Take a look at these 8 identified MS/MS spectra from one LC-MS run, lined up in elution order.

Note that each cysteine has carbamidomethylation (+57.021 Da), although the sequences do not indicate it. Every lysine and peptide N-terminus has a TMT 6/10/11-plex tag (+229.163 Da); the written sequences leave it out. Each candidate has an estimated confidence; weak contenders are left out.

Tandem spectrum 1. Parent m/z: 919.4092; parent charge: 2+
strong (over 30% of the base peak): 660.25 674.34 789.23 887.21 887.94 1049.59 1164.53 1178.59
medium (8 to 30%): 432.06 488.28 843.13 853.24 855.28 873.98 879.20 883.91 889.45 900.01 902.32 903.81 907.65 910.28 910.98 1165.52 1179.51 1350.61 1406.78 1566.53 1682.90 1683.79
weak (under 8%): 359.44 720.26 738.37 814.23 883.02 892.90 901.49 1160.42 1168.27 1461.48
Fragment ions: 432.06 [y3] | 674.34 [y5] | 1049.59 [y8] | 1178.59 [y9] | 1350.61 [y11] | 359.44 [b1] | 488.28 [b2] | 660.25 [b4] | 1164.53 [b8] | 1406.78 [b10] | 1566.53 [b11] | 1160.42 [y9-H2O] | 1461.48 [y12-H2O] | 789.23 [y6 or b5] | 910.28 [precursor-H2O 2+] | 1165.52 [b8 isotope] | 1179.51 [y9 isotope]
Peptide: EEGDEPYDLECPR (very high, 99%)
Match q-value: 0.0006 | Residues whose order the peaks leave open: G3-D4, P6-D8, L9-E10, P12-R13

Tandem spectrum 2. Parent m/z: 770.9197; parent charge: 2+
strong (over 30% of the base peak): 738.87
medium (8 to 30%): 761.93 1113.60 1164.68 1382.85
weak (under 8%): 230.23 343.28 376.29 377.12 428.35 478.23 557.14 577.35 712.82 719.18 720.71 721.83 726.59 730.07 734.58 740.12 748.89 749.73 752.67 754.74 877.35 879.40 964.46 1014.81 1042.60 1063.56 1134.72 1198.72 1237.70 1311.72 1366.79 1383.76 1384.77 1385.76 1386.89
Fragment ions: 428.35 [y4] | 877.35 [y9] | 964.46 [y10] | 1063.56 [y11] | 1164.68 [y12] | 377.12 [b1] | 478.23 [b2] | 577.35 [b3] | 879.40 [b7] | 1042.60 [b8] | 1113.60 [b9] | 1366.79 [b12] | 761.93 [precursor-H2O 2+]
Peptide: FTVSGTGYAPVGR (very high, 99%)
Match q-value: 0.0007 | Source protein: Ion-transporting P-type ATPase (PAPYR_1579, A0ABQ8USS9) | Residues whose order the peaks leave open: G5-G7, P10-G12

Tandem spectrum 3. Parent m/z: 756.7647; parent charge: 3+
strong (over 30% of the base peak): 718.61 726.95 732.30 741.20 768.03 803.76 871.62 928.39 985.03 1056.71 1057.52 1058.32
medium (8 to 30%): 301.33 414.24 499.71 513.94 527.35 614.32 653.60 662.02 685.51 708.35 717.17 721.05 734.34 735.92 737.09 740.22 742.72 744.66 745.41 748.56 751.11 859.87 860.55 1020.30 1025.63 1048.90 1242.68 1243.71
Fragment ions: 734.34 [y6] | 1242.68 [y11] | 871.62 [y16 2+] | 928.39 [y17 2+] | 985.03 [y18 2+] | 301.33 [b1] | 414.24 [b2] | 527.35 [b3] | 614.32 [b4] | 685.51 [b5] | 513.94 [b8 2+] | 662.02 [b11 2+] | 718.61 [b12 2+] | 768.03 [b13 2+] | 803.76 [b14 2+] | 859.87 [b15 2+] | 751.11 [precursor-H2O 3+]
Peptide: ALLSAANRPQALVALCNTR (very high, 99%)
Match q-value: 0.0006 | Source protein: Protein kinase domain-containing protein (PAPYR_478, A0ABQ8UTN7) | Residues whose order the peaks leave open: A6-R8, P9-A11, C16-R19

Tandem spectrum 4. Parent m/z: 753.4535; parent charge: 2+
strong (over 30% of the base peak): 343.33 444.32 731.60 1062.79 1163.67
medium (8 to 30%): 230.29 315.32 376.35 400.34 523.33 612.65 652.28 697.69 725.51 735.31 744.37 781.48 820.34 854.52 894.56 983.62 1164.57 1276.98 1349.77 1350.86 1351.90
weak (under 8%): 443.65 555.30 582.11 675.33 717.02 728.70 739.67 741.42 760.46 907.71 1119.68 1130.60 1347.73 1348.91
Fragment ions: 376.35 [y1] | 652.28 [y3] | 781.48 [y4] | 894.56 [y5] | 1062.79 [y7] | 1163.67 [y8] | 343.33 [b1] | 444.32 [b2] | 725.51 [b5] | 854.52 [b6] | 983.62 [b7] | 1130.60 [b8] | 315.32 [a1] | 523.33 [y2 or b3-H2O] | 744.37 [precursor-H2O 2+] | 1164.57 [y8 isotope]
Peptide: ITPALEEFK (very high, 99%)
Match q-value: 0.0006 | Source protein: tRNA pseudouridine synthase A (PAPYR_9914, A0ABQ8U9Z4) | Residues whose order the peaks leave open: P3-A4

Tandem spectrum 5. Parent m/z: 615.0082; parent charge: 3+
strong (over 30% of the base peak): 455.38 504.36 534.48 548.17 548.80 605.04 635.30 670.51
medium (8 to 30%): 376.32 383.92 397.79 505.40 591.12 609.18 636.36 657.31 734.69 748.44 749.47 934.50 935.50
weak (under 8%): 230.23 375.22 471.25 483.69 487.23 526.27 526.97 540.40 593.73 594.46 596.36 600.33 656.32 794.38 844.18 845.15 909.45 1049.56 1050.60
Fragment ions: 376.32 [y1] | 504.36 [y2] | 635.30 [y3] | 748.44 [y4] | 934.50 [y5] | 1049.56 [y6] | 593.73 [y7 2+] | 471.25 [b3] | 657.31 [b4] | 794.38 [b5] | 397.79 [b5 2+] | 909.45 [b6] | 455.38 [b6 2+] | 548.17 [b7 2+] | 605.04 [b8 2+] | 670.51 [b9 2+] | 734.69 [b10 2+] | 487.23 [y2-NH3] | 609.18 [precursor-H2O 3+] | 505.40 [y2 isotope] | 636.36 [y3 isotope] | 749.47 [y4 isotope] | 935.50 [y5 isotope] | 1050.60 [y6 isotope]
Peptide: GLAWHDWLMQK (very high, 99%)
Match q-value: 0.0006 | Source protein: ADPribosylglycohydrolase superfamily protein (PAPYR_3666, A0ABQ8UP89) | Residues whose order the peaks leave open: G1-A3

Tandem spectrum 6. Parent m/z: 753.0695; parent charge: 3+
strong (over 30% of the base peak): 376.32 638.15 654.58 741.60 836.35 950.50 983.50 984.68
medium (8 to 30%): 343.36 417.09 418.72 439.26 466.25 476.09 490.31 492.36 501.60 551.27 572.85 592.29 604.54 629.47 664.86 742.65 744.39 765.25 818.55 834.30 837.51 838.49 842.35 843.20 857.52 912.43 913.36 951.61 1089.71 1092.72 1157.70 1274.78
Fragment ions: 376.32 [y1] | 592.29 [y3] | 836.35 [y5] | 418.72 [y5 2+] | 950.50 [y6] | 476.09 [y6 2+] | 1274.78 [y9] | 638.15 [y9 2+] | 765.25 [b5] | 912.43 [b6] | 983.50 [b7] | 654.58 [b10 2+] | 818.55 [y5-H2O] | 837.51 [y5 isotope] | 951.61 [y6 isotope]
Peptide: EAAYTFAPQVNPFSEK (very high, 99%)
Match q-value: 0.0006 | Source protein: Uncharacterized protein (PAPYR_11747, A0ABQ8U8M4) | Residues whose order the peaks leave open: E1-T5, P8-V10, P12-F13, S14-E15

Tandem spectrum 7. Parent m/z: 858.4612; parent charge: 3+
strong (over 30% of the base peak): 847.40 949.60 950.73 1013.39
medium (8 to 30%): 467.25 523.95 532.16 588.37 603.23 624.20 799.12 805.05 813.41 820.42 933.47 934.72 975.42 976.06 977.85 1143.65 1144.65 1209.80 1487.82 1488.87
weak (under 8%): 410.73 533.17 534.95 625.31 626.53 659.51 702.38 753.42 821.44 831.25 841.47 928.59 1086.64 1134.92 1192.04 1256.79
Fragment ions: 753.42 [y7] | 949.60 [y9] | 1086.64 [y10] | 1143.65 [y11] | 1256.79 [y12] | 820.42 [b7] | 410.73 [b7 2+] | 933.47 [b8] | 523.95 [b9 2+] | 588.37 [b10 2+] | 659.51 [b12 2+] | 1487.82 [b14] | 813.41 [b15 2+] | 975.42 [b18 2+] | 467.25 [y14 3+ or b8 2+] | 624.20 [y6 or b11 2+] | 821.44 [b7 isotope] | 950.73 [y9 isotope] | 1144.65 [y11 isotope] | 1488.87 [b14 isotope]
Peptide: GSGNFGALLEAALGHPVEPTPGPR (high, 90%)
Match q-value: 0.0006 | Source protein: Proteasome assembly chaperone 2 (PAPYR_3511, A0ABQ8UMR0) | Residues whose order the peaks leave open: G1-A7, P16-V17, P19-R24

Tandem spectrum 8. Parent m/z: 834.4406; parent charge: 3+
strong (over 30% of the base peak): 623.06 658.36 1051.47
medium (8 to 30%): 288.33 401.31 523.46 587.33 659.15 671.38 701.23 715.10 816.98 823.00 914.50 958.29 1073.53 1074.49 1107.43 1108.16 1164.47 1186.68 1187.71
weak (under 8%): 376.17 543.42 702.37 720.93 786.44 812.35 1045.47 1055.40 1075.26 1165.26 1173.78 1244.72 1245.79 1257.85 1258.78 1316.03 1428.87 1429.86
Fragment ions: 288.33 [y2] | 401.31 [y3] | 587.33 [y4] | 701.23 [y5] | 1073.53 [y8] | 1186.68 [y9] | 1257.85 [y10] | 543.42 [b3] | 671.38 [b4] | 786.44 [b5] | 914.50 [b6] | 1045.47 [b7] | 523.46 [b7 2+] | 1173.78 [b8] | 1244.72 [b9] | 623.06 [b9 2+] | 658.36 [b10 2+] | 1428.87 [b11] | 715.10 [b11 2+] | 1051.47 [b16 2+] | 1107.43 [b17 2+] | 1164.47 [b18 2+] | 812.35 [y6-NH3] | 1055.40 [y8-H2O] | 958.29 [b15 2+ or y7] | 1074.49 [y8 isotope] | 1245.79 [b9 isotope] | 1429.86 [b11 isotope]
Peptide: SLLQDQMQAAIDEQNWILR (very high, 99%)
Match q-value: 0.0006 | Source protein: RNA polymerase-associated protein RTF1 (PAPYR_7696, A0ABQ8UCF9) | Residues whose order the peaks leave open: S1-L3, D12-Q14

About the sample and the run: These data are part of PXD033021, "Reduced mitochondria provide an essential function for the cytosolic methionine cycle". This one is from Paratrimastix pyriformis. Enzyme used for proteolysis: trypsin. Acquisition: CID on Orbitrap Fusion. Fragment masses are of low resolution, good to about 0.5 m/z.